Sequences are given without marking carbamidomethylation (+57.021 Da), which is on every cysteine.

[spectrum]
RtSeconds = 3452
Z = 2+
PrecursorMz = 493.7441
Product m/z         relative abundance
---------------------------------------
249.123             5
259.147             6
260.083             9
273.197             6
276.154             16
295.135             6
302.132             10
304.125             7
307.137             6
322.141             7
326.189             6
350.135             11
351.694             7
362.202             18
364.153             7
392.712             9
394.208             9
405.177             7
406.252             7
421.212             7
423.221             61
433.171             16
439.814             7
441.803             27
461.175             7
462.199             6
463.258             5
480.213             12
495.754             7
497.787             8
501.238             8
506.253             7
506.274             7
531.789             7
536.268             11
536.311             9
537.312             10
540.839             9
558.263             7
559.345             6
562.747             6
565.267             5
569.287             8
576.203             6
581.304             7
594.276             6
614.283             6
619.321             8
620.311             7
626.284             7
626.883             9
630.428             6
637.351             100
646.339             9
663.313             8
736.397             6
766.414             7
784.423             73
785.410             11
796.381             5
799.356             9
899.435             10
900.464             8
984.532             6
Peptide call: SDFTIFEK - 0.99
Modifications: none; Monoisotopic mass: 985.4757 Da; Explained intensity: 47%; Bonds covered: 6 of 7; Protein's organism: Flavobacterium johnsoniae; Measured neutral mass: 985.474 Da; Order not fixed by the main ion series: E7-K8
Assignments: y2 = 276.154 | y3 = 423.221 | y4 = 536.311 | y5 = 637.351 | y6 = 784.423 | y6++ = 392.712 | y7 = 899.435 | b3 = 350.135 | y6-H2O = 766.414 | b4-H2O = 433.171 | a3 = 322.141 | internal FT = 249.123 | internal FTI = 362.202

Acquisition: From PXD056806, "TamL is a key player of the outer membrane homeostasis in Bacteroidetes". Sample from Flavobacterium johnsoniae. Conditions of this sample: medium: CYE medium. Proteolysis: trypsin. The mass spectrometer used for acquisition was timsTOF Pro.